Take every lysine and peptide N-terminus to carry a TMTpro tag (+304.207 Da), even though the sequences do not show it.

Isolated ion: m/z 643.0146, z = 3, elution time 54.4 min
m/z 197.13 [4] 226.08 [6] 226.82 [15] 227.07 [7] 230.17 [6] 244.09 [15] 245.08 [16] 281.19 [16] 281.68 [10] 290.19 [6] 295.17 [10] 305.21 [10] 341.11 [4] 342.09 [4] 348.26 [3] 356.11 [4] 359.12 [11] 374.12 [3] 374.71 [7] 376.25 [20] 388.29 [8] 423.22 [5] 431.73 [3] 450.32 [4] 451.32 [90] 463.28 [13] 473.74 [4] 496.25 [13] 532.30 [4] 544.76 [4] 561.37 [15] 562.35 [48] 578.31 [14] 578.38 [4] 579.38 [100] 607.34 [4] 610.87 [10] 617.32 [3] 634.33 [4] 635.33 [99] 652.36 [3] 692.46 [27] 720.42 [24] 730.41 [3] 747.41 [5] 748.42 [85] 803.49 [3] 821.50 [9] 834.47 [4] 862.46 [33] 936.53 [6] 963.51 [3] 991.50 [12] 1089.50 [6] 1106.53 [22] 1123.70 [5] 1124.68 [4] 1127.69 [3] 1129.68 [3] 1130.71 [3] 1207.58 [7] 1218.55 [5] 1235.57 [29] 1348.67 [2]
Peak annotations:
y1 451.32
y2 579.38
y2++ 290.19
y3 692.46
y4 821.50
y5 936.53
b1 376.25
b2 463.28
b3 578.31
b4 635.33
b5 748.42
b6 862.46
b7 991.50
b8 1106.53
b9 1235.57
b10 1348.67
y2-H2O 561.37
y2-NH3 562.35
y2-NH3++ 281.68
y4-H2O 803.49
b4-H2O 617.32
b5-H2O 730.41
b8-NH3 1089.50
b9-NH3 1218.55
a1 348.26
a4 607.34
a5 720.42
a6 834.47
a7 963.51
a9 1207.58
internal-NE-H2O 226.08
internal-ED-H2O 227.07
internal-NE 244.09
internal-ED 245.08
internal-NED-H2O 341.11
internal-EDE-H2O 356.11
internal-NED 359.12
internal-EDE 374.12
intact tag 305.21
Putative IDs:
1) ASS[Formyl]GLNEDEIQK | 85%
2) something unlisted | 15%
Elemental formula: C69[13C]14H137N17[15N]4O30 | Calculated monoisotopic mass: 1926.0191 Da | Precursor mass error: +1.5 ppm | Cleavages seen: 11 of 11 | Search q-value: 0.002 | Stretches of unproven order: none

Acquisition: Digestion was done with trypsin. Tandem mass spectra were obtained on Orbitrap Fusion Lumos.